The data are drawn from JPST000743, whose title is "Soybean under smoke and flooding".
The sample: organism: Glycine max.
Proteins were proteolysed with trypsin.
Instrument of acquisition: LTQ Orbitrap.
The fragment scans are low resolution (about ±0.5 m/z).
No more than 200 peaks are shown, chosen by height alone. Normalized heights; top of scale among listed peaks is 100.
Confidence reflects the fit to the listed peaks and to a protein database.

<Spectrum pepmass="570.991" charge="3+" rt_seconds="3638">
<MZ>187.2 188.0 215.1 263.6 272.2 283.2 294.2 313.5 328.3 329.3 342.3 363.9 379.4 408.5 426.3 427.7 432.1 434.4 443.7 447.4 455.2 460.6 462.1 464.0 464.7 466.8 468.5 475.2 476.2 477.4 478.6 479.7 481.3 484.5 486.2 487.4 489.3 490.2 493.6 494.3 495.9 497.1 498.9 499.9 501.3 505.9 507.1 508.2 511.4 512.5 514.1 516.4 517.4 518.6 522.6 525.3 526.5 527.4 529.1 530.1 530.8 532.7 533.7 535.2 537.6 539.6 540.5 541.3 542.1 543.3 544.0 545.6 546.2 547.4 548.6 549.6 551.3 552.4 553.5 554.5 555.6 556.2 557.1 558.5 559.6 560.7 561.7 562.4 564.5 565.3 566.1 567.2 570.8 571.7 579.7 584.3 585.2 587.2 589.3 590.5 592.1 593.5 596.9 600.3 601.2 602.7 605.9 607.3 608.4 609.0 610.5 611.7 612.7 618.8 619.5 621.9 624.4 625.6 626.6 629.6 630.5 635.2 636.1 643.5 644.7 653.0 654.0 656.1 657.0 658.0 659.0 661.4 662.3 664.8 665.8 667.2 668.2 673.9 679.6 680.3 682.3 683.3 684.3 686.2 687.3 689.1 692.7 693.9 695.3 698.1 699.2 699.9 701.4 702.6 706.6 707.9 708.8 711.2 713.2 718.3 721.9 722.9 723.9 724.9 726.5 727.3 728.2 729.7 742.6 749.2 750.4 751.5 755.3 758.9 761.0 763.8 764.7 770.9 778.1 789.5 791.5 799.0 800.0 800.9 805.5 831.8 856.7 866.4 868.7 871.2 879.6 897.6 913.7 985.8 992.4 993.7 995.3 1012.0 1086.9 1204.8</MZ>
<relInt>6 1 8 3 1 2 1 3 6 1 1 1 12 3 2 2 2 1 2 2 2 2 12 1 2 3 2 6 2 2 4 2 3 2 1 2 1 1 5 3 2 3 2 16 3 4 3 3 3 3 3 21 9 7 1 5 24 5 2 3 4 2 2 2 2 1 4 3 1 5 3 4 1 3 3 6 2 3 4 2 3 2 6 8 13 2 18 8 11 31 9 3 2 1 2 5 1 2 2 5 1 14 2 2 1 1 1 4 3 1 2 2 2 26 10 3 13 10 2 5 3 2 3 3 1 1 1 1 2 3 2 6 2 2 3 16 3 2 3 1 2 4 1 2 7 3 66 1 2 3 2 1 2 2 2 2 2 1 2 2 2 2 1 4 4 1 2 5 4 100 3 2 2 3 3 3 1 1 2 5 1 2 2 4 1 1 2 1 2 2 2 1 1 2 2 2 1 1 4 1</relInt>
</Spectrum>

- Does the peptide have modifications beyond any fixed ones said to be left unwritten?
  No modifications to list.

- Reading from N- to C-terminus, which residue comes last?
  R, arginine.

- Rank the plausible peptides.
  TLLFGEKPVTVFGFR (near certain)

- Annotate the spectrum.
  215.1 b2
328.3 b3
379.4 y3
462.1 y8²⁺
499.9 y13³⁺
526.5 y4
527.4 y4+i
565.3 prec-H2O³⁺
593.5 b11²⁺
618.8 y11²⁺
661.4 b6
662.3 b6+i
667.2 b12²⁺
692.7 y12²⁺
726.5 y6
727.3 y6+i
749.2 y13²⁺
1086.9 b10

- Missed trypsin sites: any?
  None.